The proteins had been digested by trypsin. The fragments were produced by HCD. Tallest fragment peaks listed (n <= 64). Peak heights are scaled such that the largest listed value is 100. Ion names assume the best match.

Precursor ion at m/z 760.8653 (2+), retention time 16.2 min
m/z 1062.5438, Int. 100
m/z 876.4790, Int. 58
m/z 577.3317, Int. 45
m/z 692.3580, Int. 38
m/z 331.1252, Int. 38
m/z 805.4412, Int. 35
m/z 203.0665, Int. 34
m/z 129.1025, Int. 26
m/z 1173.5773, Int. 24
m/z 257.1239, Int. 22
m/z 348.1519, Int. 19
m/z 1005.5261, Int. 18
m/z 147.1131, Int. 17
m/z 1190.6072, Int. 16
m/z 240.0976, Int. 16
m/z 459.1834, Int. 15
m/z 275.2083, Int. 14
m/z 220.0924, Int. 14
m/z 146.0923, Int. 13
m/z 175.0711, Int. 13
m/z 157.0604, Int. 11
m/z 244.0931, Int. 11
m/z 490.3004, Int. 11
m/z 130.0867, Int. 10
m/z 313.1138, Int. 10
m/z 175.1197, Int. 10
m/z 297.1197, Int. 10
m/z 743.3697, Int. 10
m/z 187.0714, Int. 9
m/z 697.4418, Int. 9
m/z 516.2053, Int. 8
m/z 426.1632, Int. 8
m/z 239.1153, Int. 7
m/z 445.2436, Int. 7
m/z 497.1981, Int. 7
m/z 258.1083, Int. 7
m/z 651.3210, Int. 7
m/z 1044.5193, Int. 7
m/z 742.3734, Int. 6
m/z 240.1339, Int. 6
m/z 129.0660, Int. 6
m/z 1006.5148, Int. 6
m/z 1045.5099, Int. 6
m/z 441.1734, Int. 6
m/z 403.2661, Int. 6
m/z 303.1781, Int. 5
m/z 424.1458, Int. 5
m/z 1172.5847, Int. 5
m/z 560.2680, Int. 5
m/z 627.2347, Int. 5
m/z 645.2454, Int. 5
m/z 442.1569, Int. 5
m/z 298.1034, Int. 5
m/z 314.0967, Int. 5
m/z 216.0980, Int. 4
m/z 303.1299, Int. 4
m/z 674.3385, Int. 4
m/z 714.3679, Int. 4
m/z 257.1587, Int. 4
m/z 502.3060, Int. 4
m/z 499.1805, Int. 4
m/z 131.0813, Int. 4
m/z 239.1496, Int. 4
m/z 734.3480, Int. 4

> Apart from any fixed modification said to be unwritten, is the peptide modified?
No, none to report.

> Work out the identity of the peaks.
y1-H2O+ 129.1025; y1-NH3+ 130.0867; y1+ 147.1131; a2+ 175.0711; GE internal 187.0714; b2+ 203.0665; SQ internal 216.0980; GEA-H2O internal 240.0976; DQ internal 244.0931; QQ internal 257.1239; QK internal 257.1587; GEA internal 258.1083; y2+ 275.2083; a3+ 303.1299; b3-H2O+ 313.1138; b3-NH3+ 314.0967; b3+ 331.1252; y3+ 403.2661; b4-H2O+ 441.1734; b4-NH3+ 442.1569; b4+ 459.1834; y4+ 490.3004; b5-NH3+ 499.1805; b5+ 516.2053; y5+ 577.3317; b6-H2O+ 627.2347; b6+ 645.2454; y12-NH3++ 651.3210; y6+ 692.3580; y7+ 805.4412; y8+ 876.4790; y9+ 1005.5261; y10-NH3+ 1045.5099; y10+ 1062.5438; y11-H2O+ 1172.5847; y11-NH3+ 1173.5773; y11+ 1190.6072

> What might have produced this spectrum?
SDQQGEALDSSQKK
Certainty: 99%

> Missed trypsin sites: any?
1 in total, after K13.

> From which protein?
Leucine-rich repeat flightless-interacting protein 1 (LRRFIP1, Q32MZ4), residues 555 to 568.